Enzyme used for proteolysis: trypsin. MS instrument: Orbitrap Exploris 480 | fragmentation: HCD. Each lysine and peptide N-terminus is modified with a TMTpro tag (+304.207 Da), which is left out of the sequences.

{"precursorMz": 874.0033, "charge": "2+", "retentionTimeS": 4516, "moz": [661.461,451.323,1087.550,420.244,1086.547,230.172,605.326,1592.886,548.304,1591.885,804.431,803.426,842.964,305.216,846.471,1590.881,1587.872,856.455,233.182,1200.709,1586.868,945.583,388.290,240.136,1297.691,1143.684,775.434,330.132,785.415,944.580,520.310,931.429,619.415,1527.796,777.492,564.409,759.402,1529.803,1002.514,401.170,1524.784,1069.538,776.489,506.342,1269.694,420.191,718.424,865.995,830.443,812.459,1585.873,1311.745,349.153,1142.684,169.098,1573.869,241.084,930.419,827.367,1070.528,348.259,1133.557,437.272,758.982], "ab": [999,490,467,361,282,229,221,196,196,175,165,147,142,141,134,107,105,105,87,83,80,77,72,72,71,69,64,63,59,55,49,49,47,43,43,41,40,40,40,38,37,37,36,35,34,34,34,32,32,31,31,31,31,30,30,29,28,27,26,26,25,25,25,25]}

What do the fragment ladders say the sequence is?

The precursor at m/z 874.0033 with charge 2+ has a neutral mass of 1745.992 Da.

Take water plus a proton (19.018) as the start and read the y series from the C-terminus:
y1 451.323: +432.305 = K(+304.21)
y2 564.409: +113.086 = L/I
y3 661.461: +97.052 = P
y4 776.489: +115.028 = D
y6 944.580: +168.091 = a mass that would fit A + P
y8 1142.684: +198.104 = a mass that would fit P + T
The whole peptide (MH+) lies 604.32 above the last y ion, matching a mass that would fit H + Y, or N + W, after taking off the terminal +304.21

Take a proton (1.007) as the start and read the b series from the N-terminus:
b1 420.244: +419.237 = D with the terminal +304.21
b2 548.304: +128.060 = Q
b3 605.326: +57.022 = G
b5 803.426: +198.100 = a mass that would fit P + T
b? 1086.547: +283.121 = a mass that would fit P + W
Final b -> MH+ less water: 642.44 = unidentified residues

From these steps alone: DQG[198.100][168.091]DPLK. L = Leu or Ile.

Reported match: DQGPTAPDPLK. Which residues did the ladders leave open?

- PT: calculated 198.100, observed 198.100
- AP: calculated 168.090, observed 168.091
Calculated mass 1745.981 Da; observed 1745.992 Da.

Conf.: very high, 99%
Peak identities: {"451.323": "y1+ +K", "564.409": "y2+ +L", "661.461": "y3+ +P", "776.489": "y4+ +D", "437.272": "y5++ +P", "944.580": "y6+ +A", "1142.684": "y8+ +PT", "420.244": "b1+ +D", "548.304": "b2+ +Q", "605.326": "b3+ +G", "803.426": "b5+ +PT", "1086.547": "b8+ +APD", "785.415": "b5-H2O+", "856.455": "b6-H2O+", "520.310": "a2+", "775.434": "a5+", "169.098": "internal-AP", "305.216": "whole tag"}